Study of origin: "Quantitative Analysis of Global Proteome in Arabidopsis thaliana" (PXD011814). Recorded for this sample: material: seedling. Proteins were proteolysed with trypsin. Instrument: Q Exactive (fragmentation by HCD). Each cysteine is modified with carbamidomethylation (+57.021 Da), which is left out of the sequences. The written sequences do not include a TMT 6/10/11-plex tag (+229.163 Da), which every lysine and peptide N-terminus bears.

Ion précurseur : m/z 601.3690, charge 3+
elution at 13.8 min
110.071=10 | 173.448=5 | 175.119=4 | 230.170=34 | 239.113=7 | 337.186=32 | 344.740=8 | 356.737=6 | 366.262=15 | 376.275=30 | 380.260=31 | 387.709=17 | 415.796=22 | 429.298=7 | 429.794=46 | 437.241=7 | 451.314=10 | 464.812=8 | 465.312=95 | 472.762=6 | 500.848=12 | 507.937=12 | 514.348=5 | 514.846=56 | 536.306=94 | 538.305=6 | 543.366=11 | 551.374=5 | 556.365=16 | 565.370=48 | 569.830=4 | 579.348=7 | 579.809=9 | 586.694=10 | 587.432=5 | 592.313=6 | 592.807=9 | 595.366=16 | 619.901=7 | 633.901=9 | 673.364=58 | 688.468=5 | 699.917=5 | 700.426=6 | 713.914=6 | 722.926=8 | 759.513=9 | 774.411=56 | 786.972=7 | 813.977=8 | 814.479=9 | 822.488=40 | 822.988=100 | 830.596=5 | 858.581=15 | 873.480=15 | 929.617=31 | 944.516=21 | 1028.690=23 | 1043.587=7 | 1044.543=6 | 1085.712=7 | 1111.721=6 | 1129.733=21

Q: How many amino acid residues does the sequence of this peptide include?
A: Its length is 10 residues.

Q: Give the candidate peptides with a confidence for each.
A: KTAVAVTHCK
P(correct): 0.99
Runners-up: none in contention

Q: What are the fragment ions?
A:
y1: 376.28
y2: 536.31
y3: 673.36
y3^2: 337.19
y4: 774.41
y4^2: 387.71
y5: 873.48
y5^2: 437.24
y6: 944.52
y6^2: 472.76
y7: 1043.59
b1: 587.43
b2: 688.47
b2^2: 344.74
b3: 759.51
b3^2: 380.26
b4: 858.58
b4^2: 429.79
b5: 929.62
b5^2: 465.31
b6: 1028.69
b6^2: 514.85
b7: 1129.73
b7^2: 565.37
b8^2: 633.90
b9^2: 713.91
b7-H2O: 1111.72
b7-H2O^2: 556.37
parent-H2O^3: 595.37
internal TH: 239.11
imm(H): 110.07
cleaved tag: 230.17

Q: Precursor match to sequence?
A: Error in ppm: 0.0 (calculated m/z 601.3690).

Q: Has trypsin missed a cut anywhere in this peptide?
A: 1, located after K1.

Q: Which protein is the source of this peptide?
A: Small ribosomal subunit protein uS9z (RPS16A, Q9SK22), residues 17 to 26 (not unique: other genes encoding it, 3).